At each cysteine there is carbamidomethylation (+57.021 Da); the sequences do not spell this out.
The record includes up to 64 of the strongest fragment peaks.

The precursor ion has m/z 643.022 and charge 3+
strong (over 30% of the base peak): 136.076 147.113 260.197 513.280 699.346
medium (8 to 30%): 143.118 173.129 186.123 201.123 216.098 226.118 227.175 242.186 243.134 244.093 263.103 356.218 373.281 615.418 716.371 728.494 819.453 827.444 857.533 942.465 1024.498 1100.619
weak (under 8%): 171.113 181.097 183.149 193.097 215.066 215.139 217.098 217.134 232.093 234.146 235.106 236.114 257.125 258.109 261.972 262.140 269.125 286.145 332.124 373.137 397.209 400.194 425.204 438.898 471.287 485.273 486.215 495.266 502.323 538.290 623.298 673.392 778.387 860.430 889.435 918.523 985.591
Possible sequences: {"ERNIEGKDQEILEILK": 0.99}
PTMs: none | Molecular formula: C83H143N23O29 | Calculated mass: 1926.0422 Da | Bonds covered: 11 of 15 | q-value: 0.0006 | Source protein: GlutamylGlutaminyl-tRNA synthetase (gltX2, O25360) | Position in protein: 44-59 | Species: Helicobacter pylori | Neutral mass: 1926.044 Da
Fragment ions: y1 at 147.113; y2 at 260.197; b4 at 513.280; b6 at 699.346; y6 at 728.494; int(IE) at 243.134; int(GK) at 186.123; y7 at 857.533; y3 at 373.281; b7 at 827.444; int(EIL) at 356.218; y9 at 1100.619; b8 at 942.465; int(IL) at 227.175; y2-18 at 242.186; int(DQ-28) at 216.098; int(DQ) at 244.093; b3 at 400.194; int(IE-28) at 215.139; y8 at 985.591; y4 at 502.323; int(DQE) at 373.137; int(DQEI) at 486.215; b4-18 at 495.266; int(QE) at 258.109; b2-17 at 269.125

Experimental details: Recorded for this sample: organism: Helicobacter pylori. Digestion protease: trypsin.